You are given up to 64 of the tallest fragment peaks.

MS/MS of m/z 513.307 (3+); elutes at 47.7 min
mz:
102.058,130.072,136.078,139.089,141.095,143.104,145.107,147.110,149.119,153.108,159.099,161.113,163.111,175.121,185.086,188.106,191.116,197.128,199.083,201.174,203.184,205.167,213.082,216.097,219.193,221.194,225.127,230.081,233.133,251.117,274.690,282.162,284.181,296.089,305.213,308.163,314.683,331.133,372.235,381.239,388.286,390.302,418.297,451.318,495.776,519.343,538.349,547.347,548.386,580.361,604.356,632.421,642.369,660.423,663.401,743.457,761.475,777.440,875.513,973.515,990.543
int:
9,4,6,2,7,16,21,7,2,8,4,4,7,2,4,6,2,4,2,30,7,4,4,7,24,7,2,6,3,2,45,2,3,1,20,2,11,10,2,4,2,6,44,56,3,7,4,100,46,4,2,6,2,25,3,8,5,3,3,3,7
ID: (itraq8)-IEITNDPK(itraq8)
Estimated probability: 99%
Bond coverage: 7 of 7
Annotation:
216.097 → internal-TN
274.690 → y2++
305.213 → tag ion
390.302 → a1
418.297 → b1
451.318 → y1
519.343 → a2
547.347 → b2
632.421 → a3
660.423 → b3
663.401 → y3
743.457 → b4-H2O
761.475 → b4
777.440 → y4
875.513 → b5
973.515 → b6-NH3
990.543 → b6

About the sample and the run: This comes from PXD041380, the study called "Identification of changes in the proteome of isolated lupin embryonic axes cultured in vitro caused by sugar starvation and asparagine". The study covers Lupinus albus and Lupinus mutabilis. The sample: material: embryonic axes; time: 96 h in vitro culture; medium: Heller medium. For digestion, trypsin was used. Mass spectrometer: Q Exactive.